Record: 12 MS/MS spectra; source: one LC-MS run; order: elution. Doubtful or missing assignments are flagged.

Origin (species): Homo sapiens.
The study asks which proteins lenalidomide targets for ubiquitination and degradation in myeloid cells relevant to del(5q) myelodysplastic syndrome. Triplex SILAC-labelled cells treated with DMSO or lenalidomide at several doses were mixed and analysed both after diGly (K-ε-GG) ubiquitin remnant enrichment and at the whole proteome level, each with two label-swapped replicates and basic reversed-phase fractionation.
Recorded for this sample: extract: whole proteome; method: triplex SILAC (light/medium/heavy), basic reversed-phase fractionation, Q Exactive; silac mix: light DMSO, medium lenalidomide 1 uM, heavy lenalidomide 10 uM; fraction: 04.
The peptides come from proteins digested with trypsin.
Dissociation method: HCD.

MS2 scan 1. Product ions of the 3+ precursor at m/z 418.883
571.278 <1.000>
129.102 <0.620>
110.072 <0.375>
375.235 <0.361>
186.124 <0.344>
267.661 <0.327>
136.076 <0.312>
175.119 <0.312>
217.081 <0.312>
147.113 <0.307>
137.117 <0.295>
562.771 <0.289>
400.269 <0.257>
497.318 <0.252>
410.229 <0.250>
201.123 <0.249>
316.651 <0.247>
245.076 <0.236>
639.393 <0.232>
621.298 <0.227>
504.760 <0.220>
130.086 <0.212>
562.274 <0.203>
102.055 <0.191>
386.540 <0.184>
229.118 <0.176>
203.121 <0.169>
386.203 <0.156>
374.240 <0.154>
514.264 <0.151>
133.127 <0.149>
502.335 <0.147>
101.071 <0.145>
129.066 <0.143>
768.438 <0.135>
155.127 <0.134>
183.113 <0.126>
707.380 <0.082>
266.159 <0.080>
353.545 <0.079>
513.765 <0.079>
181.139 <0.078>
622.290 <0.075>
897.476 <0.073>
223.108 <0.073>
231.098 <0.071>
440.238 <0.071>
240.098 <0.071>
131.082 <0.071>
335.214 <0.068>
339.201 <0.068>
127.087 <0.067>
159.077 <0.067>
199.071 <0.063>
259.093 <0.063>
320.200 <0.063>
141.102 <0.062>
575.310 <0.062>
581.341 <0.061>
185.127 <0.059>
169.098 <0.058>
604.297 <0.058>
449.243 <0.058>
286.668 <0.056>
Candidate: LDEEEHKNLK (firm)
Molecular formula: C53H87N15O20
Fragment annotation: 147.113: y1 +K; 374.240: y3 +NL; 502.335: y4 +K; 639.393: y5 +H; 320.200: y5²⁺; 768.438: y6 +E; 897.476: y7 +E; 449.243: y7²⁺; 513.765: y8²⁺ +E; 571.278: y9²⁺ +D; 229.118: b2 +LD; 129.102: y1-H2O; 130.086: y1-NH3; 440.238: y7-H2O²⁺; 504.760: y8-H2O²⁺; 562.274: y9-H2O²⁺; 201.123: a2; 102.055: immonium E; 110.072: immonium H

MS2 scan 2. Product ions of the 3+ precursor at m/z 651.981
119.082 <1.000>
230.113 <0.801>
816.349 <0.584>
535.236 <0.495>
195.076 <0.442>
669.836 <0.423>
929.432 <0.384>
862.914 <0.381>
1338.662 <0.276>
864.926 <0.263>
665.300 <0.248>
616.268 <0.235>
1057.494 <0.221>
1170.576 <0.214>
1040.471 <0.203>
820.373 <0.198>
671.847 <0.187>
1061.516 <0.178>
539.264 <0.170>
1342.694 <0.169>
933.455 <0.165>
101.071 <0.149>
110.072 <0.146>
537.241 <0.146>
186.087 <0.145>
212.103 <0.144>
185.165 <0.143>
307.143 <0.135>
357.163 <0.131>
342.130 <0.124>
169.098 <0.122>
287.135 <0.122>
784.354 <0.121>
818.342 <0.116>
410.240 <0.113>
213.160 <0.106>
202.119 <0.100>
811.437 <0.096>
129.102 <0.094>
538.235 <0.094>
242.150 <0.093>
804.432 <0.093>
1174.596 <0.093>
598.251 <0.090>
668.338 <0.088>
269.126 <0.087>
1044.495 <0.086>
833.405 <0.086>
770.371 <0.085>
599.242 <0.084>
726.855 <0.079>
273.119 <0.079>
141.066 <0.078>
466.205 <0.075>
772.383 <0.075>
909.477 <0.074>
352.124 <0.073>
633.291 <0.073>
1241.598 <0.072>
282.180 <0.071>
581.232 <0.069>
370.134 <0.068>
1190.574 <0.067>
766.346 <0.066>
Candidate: TQGGASNPALQIGSHPMC[Carbamidomethyl]K (firm)
Molecular formula: C80H132N26O27S2
Fragment annotation: 307.143: y2 +C[Carbamidomethyl]K; 535.236: y4 +PM; 816.349: y7 +GSH; 929.432: y8 +I; 1057.494: y9 +Q; 1170.576: y10 +L; 1338.662: y12 +PA; 669.836: y12²⁺; 726.855: y13²⁺ +N; 770.371: y14²⁺ +S; 862.914: y17²⁺ +GGA; 230.113: b2 +TQ; 287.135: b3 +G; 616.268: b7; 784.354: b9 +PA; 129.102: y1-H2O; 1040.471: y9-NH3; 212.103: b2-H2O; 269.126: b3-H2O; 599.242: b7-NH3; 766.346: b9-H2O; 202.119: a2; 169.098: int. PA; 186.087: int. QG; 242.150: int. LQ; 273.119: int. ASN; 282.180: int. PAL; 410.240: int. PALQ; 101.071: immonium Q; 110.072: immonium H

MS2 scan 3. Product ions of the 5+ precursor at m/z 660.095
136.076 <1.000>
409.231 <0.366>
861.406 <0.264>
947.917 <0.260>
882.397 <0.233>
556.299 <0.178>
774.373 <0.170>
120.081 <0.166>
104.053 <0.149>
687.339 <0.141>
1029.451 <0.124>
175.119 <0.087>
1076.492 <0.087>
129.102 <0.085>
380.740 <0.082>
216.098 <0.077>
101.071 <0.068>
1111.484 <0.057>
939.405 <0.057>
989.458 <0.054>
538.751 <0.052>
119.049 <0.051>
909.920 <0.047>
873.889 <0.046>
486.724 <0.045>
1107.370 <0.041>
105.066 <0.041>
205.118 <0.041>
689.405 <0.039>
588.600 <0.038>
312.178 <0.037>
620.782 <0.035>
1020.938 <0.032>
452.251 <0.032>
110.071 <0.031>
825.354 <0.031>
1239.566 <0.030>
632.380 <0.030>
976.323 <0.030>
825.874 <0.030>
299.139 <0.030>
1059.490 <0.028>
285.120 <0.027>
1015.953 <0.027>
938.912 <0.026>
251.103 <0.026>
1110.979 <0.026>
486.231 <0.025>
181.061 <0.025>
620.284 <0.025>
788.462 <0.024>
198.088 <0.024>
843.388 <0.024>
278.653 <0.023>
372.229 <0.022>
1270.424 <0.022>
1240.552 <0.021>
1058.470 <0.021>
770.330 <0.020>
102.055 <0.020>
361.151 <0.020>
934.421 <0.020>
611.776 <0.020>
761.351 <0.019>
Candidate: KKFVEGVDSDYHDENMYYSQSSMFPHR (firm)
Molecular formula: C145H206N38O47S2
Fragment annotation: 175.119: y1 +R; 312.178: y2 +H; 409.231: y3 +P; 205.118: y3²⁺; 556.299: y4 +F; 278.653: y4²⁺; 687.339: y5 +M; 774.373: y6 +S; 861.406: y7 +S; 989.458: y8 +Q; 1076.492: y9 +S; 538.751: y9²⁺; 1239.566: y10 +Y; 620.284: y10²⁺; 129.102: b2²⁺ +KK; 632.380: b5 +FVE; 689.405: b6 +G; 788.462: b7 +V; 452.251: b8²⁺ +D; 882.397: b15²⁺; 588.600: b15³⁺; 947.917: b16²⁺ +M; 1029.451: b17²⁺ +Y; 1110.979: b18²⁺ +Y; 843.388: y7-H2O; 486.231: y8-H2O²⁺; 486.724: y8-NH3²⁺; 611.776: y10-NH3²⁺; 873.889: b15-NH3²⁺; 938.912: b16-H2O²⁺; 939.405: b16-NH3²⁺; 1020.938: b17-NH3²⁺; 198.088: int. SQ-H2O; 216.098: int. SQ; 251.103: int. YS; 101.071: immonium Q; 102.055: immonium E; 104.053: immonium M; 110.071: immonium H; 120.081: immonium F; 136.076: immonium Y; 620.782: y10²⁺ iso1; 1111.484: b18²⁺ iso1

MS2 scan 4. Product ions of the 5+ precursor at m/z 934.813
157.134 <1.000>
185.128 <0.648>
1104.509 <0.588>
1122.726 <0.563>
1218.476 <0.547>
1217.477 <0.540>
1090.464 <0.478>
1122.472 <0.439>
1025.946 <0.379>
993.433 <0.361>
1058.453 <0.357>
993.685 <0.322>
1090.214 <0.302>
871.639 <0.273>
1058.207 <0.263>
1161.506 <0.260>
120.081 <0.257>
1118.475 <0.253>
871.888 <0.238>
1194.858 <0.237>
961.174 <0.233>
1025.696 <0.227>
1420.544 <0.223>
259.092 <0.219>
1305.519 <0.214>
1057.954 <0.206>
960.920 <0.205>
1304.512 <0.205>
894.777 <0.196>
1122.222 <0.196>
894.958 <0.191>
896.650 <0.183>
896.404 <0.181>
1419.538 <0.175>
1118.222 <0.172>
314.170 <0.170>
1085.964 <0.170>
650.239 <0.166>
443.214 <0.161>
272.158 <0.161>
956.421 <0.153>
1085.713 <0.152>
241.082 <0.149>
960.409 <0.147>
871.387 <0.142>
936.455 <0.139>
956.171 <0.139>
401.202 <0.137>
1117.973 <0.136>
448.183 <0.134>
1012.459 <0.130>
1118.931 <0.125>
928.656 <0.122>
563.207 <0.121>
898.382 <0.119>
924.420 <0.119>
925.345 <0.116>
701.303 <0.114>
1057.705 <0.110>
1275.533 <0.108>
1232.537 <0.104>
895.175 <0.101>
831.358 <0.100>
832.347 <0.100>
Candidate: ALEEEEMEQVGQAEHLEEEHDPSPEEQDREWKEQHEQR (tentative)
Fragment annotation: 1012.459: y15²⁺; 1104.509: y17²⁺ +PS; 1161.506: y28³⁺; 185.128: b2 +AL; 314.170: b3 +E; 443.214: b4 +E; 701.303: b6 +EE; 832.347: b7 +M; 936.455: y7-H2O; 157.134: a2

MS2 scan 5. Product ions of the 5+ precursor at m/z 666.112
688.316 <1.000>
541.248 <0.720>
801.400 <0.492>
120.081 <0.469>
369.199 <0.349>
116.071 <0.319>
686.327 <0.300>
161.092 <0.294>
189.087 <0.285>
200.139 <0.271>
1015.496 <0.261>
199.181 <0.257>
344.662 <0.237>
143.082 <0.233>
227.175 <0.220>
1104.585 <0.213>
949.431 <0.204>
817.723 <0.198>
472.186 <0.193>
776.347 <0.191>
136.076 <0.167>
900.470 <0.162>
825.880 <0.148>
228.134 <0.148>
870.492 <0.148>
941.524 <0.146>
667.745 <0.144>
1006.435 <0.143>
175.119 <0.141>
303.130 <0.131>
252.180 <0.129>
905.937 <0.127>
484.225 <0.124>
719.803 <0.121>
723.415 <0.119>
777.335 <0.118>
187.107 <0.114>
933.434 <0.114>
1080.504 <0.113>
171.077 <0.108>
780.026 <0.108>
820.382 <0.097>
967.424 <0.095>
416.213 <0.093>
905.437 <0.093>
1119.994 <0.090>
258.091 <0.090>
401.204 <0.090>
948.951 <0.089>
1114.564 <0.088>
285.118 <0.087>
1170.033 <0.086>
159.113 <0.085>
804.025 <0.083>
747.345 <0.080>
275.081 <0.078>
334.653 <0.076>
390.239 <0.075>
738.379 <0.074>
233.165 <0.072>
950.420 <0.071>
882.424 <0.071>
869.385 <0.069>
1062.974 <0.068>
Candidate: STNLNC[Carbamidomethyl]SVIADVRHDGSEPC[Carbamidomethyl]VDVLFGDGHR (firm)
Molecular formula: C137H216N44O49S2
Fragment annotation: 175.119: y1 +R; 369.199: y3 +GH; 484.225: y4 +D; 541.248: y5 +G; 688.316: y6 +F; 344.662: y6²⁺; 801.400: y7 +L; 401.204: y7²⁺; 900.470: y8 +V; 1015.496: y9 +D; 1114.564: y10 +V; 686.327: y12²⁺ +PC[Carbamidomethyl]; 780.026: y21³⁺; 817.723: y22³⁺ +I; 1080.504: y29³⁺; 189.087: b2 +ST; 303.130: b3 +N; 416.213: b4 +L; 171.077: b2-H2O; 285.118: b3-H2O; 161.092: a2; 159.113: int. SV-CO; 187.107: int. SV; 200.139: int. NL-CO; 228.134: int. NL; 258.091: int. PC[Carbamidomethyl]; 275.081: int. NC[Carbamidomethyl]; 472.186: int. PC[Carbamidomethyl]VD; 120.081: immonium F

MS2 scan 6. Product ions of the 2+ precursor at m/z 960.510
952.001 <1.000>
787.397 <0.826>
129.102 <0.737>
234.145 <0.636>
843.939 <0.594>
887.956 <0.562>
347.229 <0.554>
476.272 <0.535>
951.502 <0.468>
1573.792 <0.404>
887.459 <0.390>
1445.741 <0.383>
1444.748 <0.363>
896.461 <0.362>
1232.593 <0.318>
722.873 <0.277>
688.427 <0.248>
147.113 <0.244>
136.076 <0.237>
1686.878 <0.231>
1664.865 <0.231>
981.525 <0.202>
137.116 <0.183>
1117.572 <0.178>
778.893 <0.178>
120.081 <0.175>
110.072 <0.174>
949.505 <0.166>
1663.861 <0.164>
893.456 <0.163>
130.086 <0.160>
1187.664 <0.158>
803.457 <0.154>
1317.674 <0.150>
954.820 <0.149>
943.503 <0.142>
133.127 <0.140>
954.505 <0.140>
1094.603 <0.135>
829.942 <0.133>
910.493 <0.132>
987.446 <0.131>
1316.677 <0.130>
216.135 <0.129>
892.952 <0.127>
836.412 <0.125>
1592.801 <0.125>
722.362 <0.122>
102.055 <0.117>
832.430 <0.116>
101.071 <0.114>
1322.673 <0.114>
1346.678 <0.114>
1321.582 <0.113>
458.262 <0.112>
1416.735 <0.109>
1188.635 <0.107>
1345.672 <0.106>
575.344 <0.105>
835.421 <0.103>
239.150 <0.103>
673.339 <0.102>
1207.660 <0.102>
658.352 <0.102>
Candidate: KQAFEELRDDLVELSK (firm)
Molecular formula: C84H138N22O29
Fragment annotation: 147.113: y1 +K; 234.145: y2 +S; 347.229: y3 +L; 476.272: y4 +E; 575.344: y5 +V; 688.427: y6 +L; 803.457: y7 +D; 1187.664: y10 +LRD; 1445.741: y12 +EE; 1592.801: y13 +F; 1663.861: y14 +A; 832.430: y14²⁺; 896.461: y15²⁺ +Q; 1117.572: b9; 1232.593: b10 +D; 1345.672: b11 +L; 673.339: b11²⁺; 1444.748: b12 +V; 722.873: b12²⁺; 1573.792: b13 +E; 787.397: b13²⁺; 1686.878: b14 +L; 843.939: b14²⁺; 887.459: b15²⁺ +S; 129.102: y1-H2O; 130.086: y1-NH3; 216.135: y2-H2O; 458.262: y4-H2O; 887.956: y15-NH3²⁺; 239.150: b2-H2O; 778.893: b13-NH3²⁺; 835.421: b14-NH3²⁺; 1317.674: a11; 951.502: precursor-H2O²⁺; 952.001: precursor-NH3²⁺; 101.071: immonium Q; 102.055: immonium E; 120.081: immonium F; 1346.678: b11 iso1; 1664.865: y14 iso1

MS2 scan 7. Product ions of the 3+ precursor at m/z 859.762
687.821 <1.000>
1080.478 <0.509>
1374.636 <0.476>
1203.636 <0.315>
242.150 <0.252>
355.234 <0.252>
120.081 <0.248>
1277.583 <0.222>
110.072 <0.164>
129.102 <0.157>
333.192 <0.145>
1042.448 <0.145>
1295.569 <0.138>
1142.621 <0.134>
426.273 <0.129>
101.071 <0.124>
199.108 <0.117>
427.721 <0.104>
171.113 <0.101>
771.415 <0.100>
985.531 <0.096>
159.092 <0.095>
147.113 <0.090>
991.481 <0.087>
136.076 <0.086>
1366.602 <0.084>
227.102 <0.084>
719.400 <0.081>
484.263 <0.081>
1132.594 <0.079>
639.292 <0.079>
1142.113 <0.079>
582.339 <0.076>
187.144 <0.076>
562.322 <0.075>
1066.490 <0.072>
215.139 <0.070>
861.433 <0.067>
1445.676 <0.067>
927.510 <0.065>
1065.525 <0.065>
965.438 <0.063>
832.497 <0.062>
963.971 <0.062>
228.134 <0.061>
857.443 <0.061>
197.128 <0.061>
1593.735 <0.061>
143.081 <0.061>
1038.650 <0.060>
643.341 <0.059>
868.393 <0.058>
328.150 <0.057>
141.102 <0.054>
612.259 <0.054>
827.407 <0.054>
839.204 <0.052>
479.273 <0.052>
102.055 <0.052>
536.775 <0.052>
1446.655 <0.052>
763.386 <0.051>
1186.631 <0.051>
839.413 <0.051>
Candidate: HKFMVQTIFAPPNTSDMEAVWK (good)
Molecular formula: C118H177N29O32S2
Fragment annotation: 147.113: y1 +K; 333.192: y2 +W; 763.386: y6; 965.438: y8 +SD; 1066.490: y9 +T; 1277.583: y11 +PN; 639.292: y11²⁺; 1374.636: y12 +P; 687.821: y12²⁺; 1445.676: y13 +A; 643.341: b5; 985.531: b8 +QTI; 1132.594: b9 +F; 1203.636: b10 +A; 129.102: y1-H2O; 427.721: b7-H2O²⁺; 484.263: b8-H2O²⁺; 171.113: int. AV; 187.144: int. TI-CO; 197.128: int. TI-H2O; 215.139: int. TI; 228.134: int. VQ; 612.259: int. PPNTSD; 101.071: immonium Q; 102.055: immonium E; 110.072: immonium H; 120.081: immonium F; 159.092: immonium W

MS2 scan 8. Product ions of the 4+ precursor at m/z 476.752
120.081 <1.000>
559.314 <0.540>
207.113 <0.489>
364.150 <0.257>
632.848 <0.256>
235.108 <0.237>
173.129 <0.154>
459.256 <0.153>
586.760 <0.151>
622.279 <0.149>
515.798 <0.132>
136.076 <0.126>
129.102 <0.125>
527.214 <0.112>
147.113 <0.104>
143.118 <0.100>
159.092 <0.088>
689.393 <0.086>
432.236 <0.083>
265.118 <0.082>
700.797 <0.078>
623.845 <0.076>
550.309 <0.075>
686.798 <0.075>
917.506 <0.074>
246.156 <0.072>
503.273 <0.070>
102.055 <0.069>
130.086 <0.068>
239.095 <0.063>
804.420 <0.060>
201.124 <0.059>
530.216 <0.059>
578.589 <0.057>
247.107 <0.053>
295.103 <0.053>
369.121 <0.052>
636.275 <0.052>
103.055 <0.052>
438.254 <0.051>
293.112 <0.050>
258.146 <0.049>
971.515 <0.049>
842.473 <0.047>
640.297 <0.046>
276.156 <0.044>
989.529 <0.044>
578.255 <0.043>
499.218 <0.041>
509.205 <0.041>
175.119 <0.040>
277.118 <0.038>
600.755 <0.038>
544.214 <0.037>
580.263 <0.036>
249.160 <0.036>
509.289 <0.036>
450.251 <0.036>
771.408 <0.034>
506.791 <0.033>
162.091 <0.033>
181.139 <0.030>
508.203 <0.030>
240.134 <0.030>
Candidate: SFEYLFSLIDREKEK (firm)
Molecular formula: C88H134N20O27
Fragment annotation: 147.113: y1 +K; 276.156: y2 +E; 689.393: y5 +REK; 804.420: y6 +D; 917.506: y7 +I; 459.256: y7²⁺; 515.798: y8²⁺ +L; 559.314: y9²⁺ +S; 632.848: y10²⁺ +F; 235.108: b2 +SF; 364.150: b3 +E; 527.214: b4 +Y; 640.297: b5 +L; 129.102: y1-H2O; 130.086: y1-NH3; 258.146: y2-H2O; 450.251: y7-H2O²⁺; 506.791: y8-H2O²⁺; 550.309: y9-H2O²⁺; 623.845: y10-H2O²⁺; 509.205: b4-H2O; 207.113: a2; 499.218: a4; 173.129: int. SL-CO; 201.124: int. SL; 265.118: int. EY-CO; 277.118: int. FE; 293.112: int. EY; 102.055: immonium E; 120.081: immonium F; 136.076: immonium Y

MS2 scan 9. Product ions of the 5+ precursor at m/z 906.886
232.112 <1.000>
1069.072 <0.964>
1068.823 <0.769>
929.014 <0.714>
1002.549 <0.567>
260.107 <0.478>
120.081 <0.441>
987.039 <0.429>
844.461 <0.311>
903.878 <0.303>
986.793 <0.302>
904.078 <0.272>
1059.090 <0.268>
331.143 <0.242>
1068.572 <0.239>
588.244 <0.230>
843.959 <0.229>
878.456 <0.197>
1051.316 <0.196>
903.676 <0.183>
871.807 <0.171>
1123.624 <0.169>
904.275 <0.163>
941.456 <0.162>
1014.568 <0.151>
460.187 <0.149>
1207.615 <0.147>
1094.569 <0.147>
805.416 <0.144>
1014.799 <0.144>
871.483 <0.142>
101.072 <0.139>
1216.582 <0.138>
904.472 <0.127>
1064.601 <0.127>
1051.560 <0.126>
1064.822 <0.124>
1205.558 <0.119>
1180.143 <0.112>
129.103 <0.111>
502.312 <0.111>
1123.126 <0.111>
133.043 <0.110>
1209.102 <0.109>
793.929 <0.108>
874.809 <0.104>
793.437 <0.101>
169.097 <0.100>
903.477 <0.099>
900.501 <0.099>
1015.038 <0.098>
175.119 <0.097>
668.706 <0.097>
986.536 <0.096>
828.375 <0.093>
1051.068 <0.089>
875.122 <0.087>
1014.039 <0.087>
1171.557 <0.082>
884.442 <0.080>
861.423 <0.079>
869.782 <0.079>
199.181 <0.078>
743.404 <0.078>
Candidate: C[Carbamidomethyl]VAEQPPLKLDTSSEKLEFLQLFGLTTQQQKEELVAQKR (good)
Molecular formula: C200H329N53O64S
Fragment annotation: 175.119: y1 +R; 502.312: y4 +AQK; 793.437: y13²⁺; 843.959: y14²⁺ +T; 900.501: y15²⁺ +L; 929.014: y16²⁺ +G; 1002.549: y17²⁺ +F; 668.706: y17³⁺; 1059.090: y18²⁺ +L; 1123.126: y19²⁺ +Q; 260.107: b2 +C[Carbamidomethyl]V; 331.143: b3 +A; 460.187: b4 +E; 588.244: b5 +Q; 1207.615: b21²⁺; 805.416: b21³⁺; 133.043: a1; 232.112: a2; 903.477: precursor-NH3⁵⁺; 101.072: immonium Q; 120.081: immonium F; 844.461: y14²⁺ iso1; 903.676: precursor-NH3⁵⁺ iso1; 903.878: precursor-NH3⁵⁺ iso2; 904.078: precursor-NH3⁵⁺ iso3; 1123.624: y19²⁺ iso1

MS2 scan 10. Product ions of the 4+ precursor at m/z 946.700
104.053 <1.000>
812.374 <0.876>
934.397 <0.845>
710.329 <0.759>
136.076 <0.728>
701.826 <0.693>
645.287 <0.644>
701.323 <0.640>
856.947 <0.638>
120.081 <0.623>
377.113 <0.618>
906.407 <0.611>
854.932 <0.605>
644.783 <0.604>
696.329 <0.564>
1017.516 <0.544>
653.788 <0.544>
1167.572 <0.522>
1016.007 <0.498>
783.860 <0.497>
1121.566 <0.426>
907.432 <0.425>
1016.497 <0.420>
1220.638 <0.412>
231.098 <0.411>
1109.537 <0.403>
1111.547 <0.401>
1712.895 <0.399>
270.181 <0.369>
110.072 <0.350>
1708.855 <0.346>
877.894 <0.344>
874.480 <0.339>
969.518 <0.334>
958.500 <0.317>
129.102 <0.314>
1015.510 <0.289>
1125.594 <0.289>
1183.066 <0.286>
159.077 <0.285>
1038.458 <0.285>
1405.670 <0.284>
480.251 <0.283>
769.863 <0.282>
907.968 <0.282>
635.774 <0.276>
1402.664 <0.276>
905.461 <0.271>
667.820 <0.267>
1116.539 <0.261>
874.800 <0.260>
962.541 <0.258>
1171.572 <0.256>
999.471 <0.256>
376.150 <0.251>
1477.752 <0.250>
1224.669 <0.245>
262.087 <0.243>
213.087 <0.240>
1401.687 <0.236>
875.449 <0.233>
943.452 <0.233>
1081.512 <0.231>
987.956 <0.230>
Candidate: TGMPC[Carbamidomethyl]HLHPTSSLFGMGYTPDYIVYHELVMTTK (good)
Molecular formula: C170H255N41O49S4
Fragment annotation: 480.251: y4; 958.500: y8; 1121.566: y9 +Y; 1220.638: y10 +V; 1708.855: y14; 854.932: y14²⁺; 905.461: y15²⁺ +T; 1015.510: y17²⁺ +GY; 1109.537: y19²⁺ +GM; 1183.066: y20²⁺ +F; 159.077: b2 +TG; 934.397: b8; 653.788: b12²⁺; 710.329: b13²⁺ +L; 783.860: b14²⁺ +F; 812.374: b15²⁺ +G; 877.894: b16²⁺ +M; 906.407: b17²⁺ +G; 1038.458: b19²⁺ +YT; 129.102: y1-H2O; 644.783: b12-H2O²⁺; 701.323: b13-H2O²⁺; 213.087: int. PD; 376.150: int. PDY; 104.053: immonium M; 110.072: immonium H; 120.081: immonium F; 136.076: immonium Y; 645.287: b12-H2O²⁺ iso1; 701.826: b13-H2O²⁺ iso1; 1016.007: y17²⁺ iso1

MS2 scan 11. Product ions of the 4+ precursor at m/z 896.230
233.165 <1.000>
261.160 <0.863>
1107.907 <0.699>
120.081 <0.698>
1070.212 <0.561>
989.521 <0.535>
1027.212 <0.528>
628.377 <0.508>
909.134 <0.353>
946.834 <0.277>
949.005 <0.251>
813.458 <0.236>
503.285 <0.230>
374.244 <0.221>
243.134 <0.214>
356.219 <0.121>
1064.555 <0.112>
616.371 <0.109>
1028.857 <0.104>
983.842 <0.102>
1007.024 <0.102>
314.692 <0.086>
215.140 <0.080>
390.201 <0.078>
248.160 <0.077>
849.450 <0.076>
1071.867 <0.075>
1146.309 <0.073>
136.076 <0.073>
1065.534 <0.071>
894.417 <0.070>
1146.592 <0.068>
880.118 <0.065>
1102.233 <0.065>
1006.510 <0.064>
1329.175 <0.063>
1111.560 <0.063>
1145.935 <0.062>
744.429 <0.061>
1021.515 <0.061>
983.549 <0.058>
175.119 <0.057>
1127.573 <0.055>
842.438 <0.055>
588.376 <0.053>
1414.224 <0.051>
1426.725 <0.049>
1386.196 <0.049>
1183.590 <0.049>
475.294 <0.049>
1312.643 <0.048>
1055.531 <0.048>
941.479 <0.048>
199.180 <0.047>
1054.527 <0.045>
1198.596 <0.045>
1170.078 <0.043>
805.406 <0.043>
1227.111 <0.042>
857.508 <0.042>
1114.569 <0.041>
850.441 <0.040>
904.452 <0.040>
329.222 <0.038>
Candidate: FLLELQISNNRLEDAGVRELC[Carbamidomethyl]QGLGQPGSVLR (good)
Molecular formula: C154H257N47O49S
Fragment annotation: 175.119: y1 +R; 628.377: y6; 314.692: y6²⁺; 813.458: y8 +GQ; 983.549: y10 +GL; 949.005: y18²⁺; 1006.510: y19²⁺ +D; 1127.573: y21²⁺ +LE; 880.118: y24³⁺ +NNR; 909.134: y25³⁺ +S; 946.834: y26³⁺ +I; 989.521: y27³⁺ +Q; 1027.212: y28³⁺ +L; 1070.212: y29³⁺ +E; 1107.907: y30³⁺ +L; 261.160: b2 +FL; 374.244: b3 +L; 503.285: b4 +E; 616.371: b5 +L; 744.429: b6 +Q; 857.508: b7 +I; 233.165: a2; 475.294: a4; 588.376: a5; 215.140: int. LE-CO; 243.134: int. LE; 356.219: int. LLE; 120.081: immonium F

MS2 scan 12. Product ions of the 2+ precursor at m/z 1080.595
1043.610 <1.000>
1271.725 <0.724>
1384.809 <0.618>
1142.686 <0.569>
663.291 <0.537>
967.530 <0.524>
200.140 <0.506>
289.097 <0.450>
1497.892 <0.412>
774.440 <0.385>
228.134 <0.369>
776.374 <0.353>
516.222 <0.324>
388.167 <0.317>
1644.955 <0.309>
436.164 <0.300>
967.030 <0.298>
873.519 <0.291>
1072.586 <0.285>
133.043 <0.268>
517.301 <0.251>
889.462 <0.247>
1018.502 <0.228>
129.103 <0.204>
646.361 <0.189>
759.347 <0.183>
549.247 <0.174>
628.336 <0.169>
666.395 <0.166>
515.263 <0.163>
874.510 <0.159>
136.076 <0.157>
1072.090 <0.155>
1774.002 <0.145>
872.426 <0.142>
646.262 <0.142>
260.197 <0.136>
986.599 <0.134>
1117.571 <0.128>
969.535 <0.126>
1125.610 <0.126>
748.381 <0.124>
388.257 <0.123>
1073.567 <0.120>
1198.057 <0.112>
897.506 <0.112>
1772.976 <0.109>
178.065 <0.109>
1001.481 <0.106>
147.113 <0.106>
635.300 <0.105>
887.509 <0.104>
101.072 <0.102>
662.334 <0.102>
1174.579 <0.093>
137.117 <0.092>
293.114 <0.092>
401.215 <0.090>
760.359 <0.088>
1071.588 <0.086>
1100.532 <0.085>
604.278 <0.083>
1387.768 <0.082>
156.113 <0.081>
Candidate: NIC[Carbamidomethyl]QFLLEVGIVKEEQLK (firm)
Molecular formula: C97H162N24O29S
Fragment annotation: 147.113: y1 +K; 260.197: y2 +L; 388.257: y3 +Q; 517.301: y4 +E; 774.440: y6 +KE; 873.519: y7 +V; 986.599: y8 +I; 1043.610: y9 +G; 1142.686: y10 +V; 1271.725: y11 +E; 1384.809: y12 +L; 1497.892: y13 +L; 1644.955: y14 +F; 967.030: y16²⁺ +C[Carbamidomethyl]Q; 228.134: b2 +NI; 388.167: b3 +C[Carbamidomethyl]; 516.222: b4 +Q; 663.291: b5 +F; 776.374: b6 +L; 889.462: b7 +L; 1018.502: b8 +E; 1117.571: b9 +V; 1174.579: b10 +G; 129.103: y1-H2O; 628.336: y5-H2O; 646.262: b5-NH3; 759.347: b6-NH3; 872.426: b7-NH3; 1001.481: b8-NH3; 1100.532: b9-NH3; 200.140: a2; 635.300: a5; 748.381: a6; 1071.588: precursor-H2O²⁺; 1072.090: precursor-NH3²⁺; 289.097: int. C[Carbamidomethyl]Q; 436.164: int. C[Carbamidomethyl]QF; 549.247: int. IC[Carbamidomethyl]QF; 101.072: immonium Q; 133.043: immonium C(cam); 967.530: y16²⁺ iso1; 1072.586: precursor-NH3²⁺ iso1